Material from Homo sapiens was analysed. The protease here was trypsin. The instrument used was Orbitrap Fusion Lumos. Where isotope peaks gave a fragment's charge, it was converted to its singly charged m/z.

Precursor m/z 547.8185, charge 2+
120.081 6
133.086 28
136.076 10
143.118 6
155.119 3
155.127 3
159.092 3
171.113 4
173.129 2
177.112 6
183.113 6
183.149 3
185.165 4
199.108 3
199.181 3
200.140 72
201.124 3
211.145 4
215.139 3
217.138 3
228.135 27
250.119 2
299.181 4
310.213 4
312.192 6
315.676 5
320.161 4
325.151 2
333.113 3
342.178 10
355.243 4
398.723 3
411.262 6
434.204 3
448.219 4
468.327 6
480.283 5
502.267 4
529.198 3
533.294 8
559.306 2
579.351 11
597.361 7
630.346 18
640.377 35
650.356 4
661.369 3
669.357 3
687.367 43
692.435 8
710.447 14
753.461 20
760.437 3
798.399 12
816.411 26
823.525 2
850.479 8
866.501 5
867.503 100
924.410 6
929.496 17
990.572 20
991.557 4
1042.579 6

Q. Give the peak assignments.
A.
m/z 155.127: y(1)+ +K[+8.0142]
m/z 355.243: y(3)+ +SI
m/z 468.327: y(4)+ +I
m/z 640.377: y(6)+ +GD
m/z 753.461: y(7)+ +I
m/z 867.503: y(8)+ +N
m/z 228.135: b(2)+ +NI
m/z 342.178: b(3)+ +N
m/z 850.479: y(8)-NH3+
m/z 325.151: b(3)-NH3+
m/z 200.140: a(2)+
m/z 143.118: IG-CO internal
m/z 171.113: IG internal
m/z 173.129: IS-CO internal
m/z 183.113: IS-H2O internal
m/z 201.124: IS internal

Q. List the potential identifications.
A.
* NINIGDISIK[+8.0142] (near certain, 99%)

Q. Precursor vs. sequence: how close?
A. The error is +0.2 ppm, given a calculated m/z of 547.8184.

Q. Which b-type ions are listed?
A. b2 and b3.

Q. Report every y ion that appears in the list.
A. y1, y3, y4, y6, y7 and y8.